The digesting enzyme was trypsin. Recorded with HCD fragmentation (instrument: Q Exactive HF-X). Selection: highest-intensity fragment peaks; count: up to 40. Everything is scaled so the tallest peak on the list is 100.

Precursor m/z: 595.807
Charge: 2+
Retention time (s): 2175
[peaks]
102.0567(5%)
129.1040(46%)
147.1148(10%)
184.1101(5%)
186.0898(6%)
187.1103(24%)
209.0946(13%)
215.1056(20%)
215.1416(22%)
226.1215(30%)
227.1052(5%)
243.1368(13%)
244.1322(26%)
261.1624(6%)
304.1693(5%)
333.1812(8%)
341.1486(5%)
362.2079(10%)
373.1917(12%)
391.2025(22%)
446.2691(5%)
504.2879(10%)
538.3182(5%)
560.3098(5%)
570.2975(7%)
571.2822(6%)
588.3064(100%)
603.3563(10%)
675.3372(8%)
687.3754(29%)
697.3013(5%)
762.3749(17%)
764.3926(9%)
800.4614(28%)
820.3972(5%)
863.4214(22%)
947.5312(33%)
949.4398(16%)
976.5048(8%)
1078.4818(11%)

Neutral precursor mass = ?
Applying (m/z − 1.00728) × 2 yields 1189.599 Da.

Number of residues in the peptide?
11 residues in total.

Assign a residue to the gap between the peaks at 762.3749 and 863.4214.
The residue matching the gap of 101.0465 is threonine (T), residue mass 101.0477.

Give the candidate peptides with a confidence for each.
DVITSN[Deamidated]GENLK
Conf.: 0.98

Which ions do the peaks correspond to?
mz,ion
147.1148,y1
560.3098,y5
675.3372,y6
762.3749,y7
863.4214,y8
976.5048,y9
215.1056,b2
129.1040,y1-H2O
187.1103,a2
102.0567,imm(E)

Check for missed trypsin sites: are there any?
Count: 0.

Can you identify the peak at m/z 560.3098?
The ion y5 gives the peak at m/z 560.3098; it corresponds to the last 5 residues (GENLK), charge 1+.